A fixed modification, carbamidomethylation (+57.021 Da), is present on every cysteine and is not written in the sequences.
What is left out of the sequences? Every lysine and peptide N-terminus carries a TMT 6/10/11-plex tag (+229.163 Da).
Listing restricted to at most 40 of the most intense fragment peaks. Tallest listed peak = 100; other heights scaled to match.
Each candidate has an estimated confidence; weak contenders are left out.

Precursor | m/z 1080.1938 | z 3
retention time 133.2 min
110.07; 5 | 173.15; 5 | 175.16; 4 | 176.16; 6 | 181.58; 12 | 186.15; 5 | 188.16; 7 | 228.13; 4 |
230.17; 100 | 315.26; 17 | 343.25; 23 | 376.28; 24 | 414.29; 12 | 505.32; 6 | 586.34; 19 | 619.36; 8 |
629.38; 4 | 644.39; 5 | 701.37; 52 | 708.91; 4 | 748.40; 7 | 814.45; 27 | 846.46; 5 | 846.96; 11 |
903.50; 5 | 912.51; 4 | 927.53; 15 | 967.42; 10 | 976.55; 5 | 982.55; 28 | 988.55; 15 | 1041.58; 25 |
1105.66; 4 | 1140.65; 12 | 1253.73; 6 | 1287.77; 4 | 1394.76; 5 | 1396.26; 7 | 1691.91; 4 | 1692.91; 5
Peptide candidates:
1) IAGDDLLNVLS(+79.97)S(+79.97)HES(+79.97)LKENEK: 95%
Modifications: phosphorylation on S11, phosphorylation on S12 and phosphorylation on S15
Bond coverage: 14 of 20
From protein: BSD domain-containing protein (PF3D7_0323600, O97305)
Explained peaks: 110.07 -> imm. H, 228.13 -> internal-LN, 230.17 -> tag ion, 315.26 -> a1, 343.25 -> b1, 376.28 -> y1, 414.29 -> b2, 505.32 -> y2, 586.34 -> b4, 619.36 -> y3, 644.39 -> y7-H3PO4++, 701.37 -> b5, 708.91 -> y8-H3PO4++, 748.40 -> y4, 814.45 -> b6, 927.53 -> b7, 1041.58 -> b8, 1105.66 -> y5, 1140.65 -> b9, 1253.73 -> b10, 1287.77 -> y7-H3PO4

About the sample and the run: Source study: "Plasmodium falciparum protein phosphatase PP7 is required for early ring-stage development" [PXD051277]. The sample was prepared from Plasmodium falciparum 3D7. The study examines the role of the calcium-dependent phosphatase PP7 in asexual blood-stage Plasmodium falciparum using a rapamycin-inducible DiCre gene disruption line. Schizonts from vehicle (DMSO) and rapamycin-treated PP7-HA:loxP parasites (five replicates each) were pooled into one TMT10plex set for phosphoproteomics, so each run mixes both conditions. Conditions of this sample: strain: 3D7 DiCre PP7-HA:loxP; material: schizonts (saponin-lysed parasite pellet); medium: RPMI 1640 with Albumax II in human erythrocytes; extract: SMOAC phosphopeptide enrichment, basic reversed-phase fractionation; tmt channels: vehicle (DMSO) vs rapamycin-induced PP7 disruption, 5 each; fraction: fraction 4. Digest: trypsin. Fragmentation: HCD; instrument: Orbitrap Eclipse.